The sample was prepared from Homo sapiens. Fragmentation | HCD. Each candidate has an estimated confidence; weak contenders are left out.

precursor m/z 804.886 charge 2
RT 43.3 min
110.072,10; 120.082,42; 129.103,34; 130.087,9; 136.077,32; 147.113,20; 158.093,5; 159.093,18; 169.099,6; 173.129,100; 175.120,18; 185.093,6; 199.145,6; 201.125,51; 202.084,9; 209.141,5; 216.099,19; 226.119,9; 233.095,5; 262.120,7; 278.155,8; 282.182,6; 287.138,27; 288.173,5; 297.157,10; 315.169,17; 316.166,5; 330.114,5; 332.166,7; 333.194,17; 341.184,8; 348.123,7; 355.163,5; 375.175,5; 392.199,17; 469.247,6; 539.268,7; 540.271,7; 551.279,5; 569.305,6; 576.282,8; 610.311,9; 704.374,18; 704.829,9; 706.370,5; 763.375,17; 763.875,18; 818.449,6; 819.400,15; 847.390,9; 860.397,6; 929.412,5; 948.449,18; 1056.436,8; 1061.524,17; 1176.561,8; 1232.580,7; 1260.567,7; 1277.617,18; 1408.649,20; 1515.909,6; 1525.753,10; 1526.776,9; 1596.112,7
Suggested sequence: TVMTDLEDKNEWK (99%)
Mods: none
Theoretical neutral mass: 1607.7501 Da
Neutral mass: 1607.757 Da
Order not fixed by the main ion series: T1-V2, N10-E11
Fragment assignments:
- a2, 173.129
- b2, 201.125
- y1-H2O, 129.103
- y11, 1408.649
- y1, 147.113
- y5, 704.374
- y10, 1277.617
- Imm-W, 159.093
- y7, 948.449
- y8, 1061.524
- y2, 333.194
- y6, 819.400
- y1-NH3, 130.087
- y11++, 704.829
- y4, 576.282
- y9, 1176.561
- b3, 332.166
- internal MTD, 348.123
- internal MTD-H2O, 330.114
- y2-NH3, 316.166
- internal MT, 233.095